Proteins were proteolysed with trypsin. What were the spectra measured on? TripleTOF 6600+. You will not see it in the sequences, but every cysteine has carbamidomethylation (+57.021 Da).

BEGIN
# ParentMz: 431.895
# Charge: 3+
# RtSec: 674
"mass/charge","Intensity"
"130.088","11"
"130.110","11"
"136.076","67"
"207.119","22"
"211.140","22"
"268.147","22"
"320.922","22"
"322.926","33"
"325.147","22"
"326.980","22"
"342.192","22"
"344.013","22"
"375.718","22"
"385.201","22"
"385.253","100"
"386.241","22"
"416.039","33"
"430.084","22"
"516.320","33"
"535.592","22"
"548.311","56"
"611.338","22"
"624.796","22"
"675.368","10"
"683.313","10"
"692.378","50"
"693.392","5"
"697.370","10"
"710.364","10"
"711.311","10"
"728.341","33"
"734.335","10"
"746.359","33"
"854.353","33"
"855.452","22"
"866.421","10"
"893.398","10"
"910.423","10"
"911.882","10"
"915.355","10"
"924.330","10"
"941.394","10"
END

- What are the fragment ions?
  y3 +PIR at 385.253, y4 +Y at 548.311, y6 +GS at 692.378, y7 +Y at 855.452, b3 +QRG at 342.192, b7 at 746.359, b7-H2O at 728.341, imm. Y at 136.076

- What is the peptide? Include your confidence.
  QRGPYGSYPIR
Conf.: firm, 99%

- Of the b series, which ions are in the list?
  b3 and b7.

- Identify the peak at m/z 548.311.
  mz=548.311; ion=y4; description=the last 4 residues (YPIR), charge 1+

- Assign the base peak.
  m/z 385.253: y3, the last 3 residues (PIR), charge 1+.

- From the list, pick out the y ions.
  y3, y4, y6 and y7.